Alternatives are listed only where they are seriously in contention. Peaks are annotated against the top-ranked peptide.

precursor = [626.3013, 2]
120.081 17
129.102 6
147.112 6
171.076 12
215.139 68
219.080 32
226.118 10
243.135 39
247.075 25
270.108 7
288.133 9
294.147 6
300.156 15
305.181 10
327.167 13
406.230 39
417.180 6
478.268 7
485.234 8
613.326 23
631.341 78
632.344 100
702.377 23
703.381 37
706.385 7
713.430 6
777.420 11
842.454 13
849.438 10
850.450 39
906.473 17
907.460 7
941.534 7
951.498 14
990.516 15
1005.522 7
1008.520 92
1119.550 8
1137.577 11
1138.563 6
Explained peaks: 147.112 = y1; 294.147 = y2; 478.268 = y4; 706.385 = y6; 777.420 = y7; 906.473 = y8; 1005.522 = y9; 247.075 = b2; 129.102 = y1-H2O; 941.534 = y9-CH4SO; 1119.550 = y10-NH3; 219.080 = a2
Interpretation: DMVEADLALM(ox)K [strong, 90%]
Modifications: oxidation on M10 | Formula: C52H90N12O19S2 | Theoretical neutral mass: 1250.5887 Da | Error: -0.5 ppm | Protein: GDP-mannose 4,6-dehydratase (LOC113503730, A0A7E5WLP2) | Location: 346-356 | Organism: Trichoplusia ni | Neutral mass: 1250.588 Da | Order not shown by the fragments: D1-M2, D6-L7, A8-L9

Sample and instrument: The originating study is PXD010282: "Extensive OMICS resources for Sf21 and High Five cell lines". Species in the dataset: Spodoptera frugiperda and Trichoplusia ni. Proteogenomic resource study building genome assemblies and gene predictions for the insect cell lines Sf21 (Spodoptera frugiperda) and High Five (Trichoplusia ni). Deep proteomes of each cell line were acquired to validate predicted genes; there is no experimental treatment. Sample conditions: strain: High Five; material: cells; extract: tryptic peptides, high pH reversed-phase prefractionated; method: MaxQuant Andromeda peak list, HCD FTMS. The sample was digested using trypsin. Processing: isotope clusters collapsed and converted to charge 1; other peaks left as measured.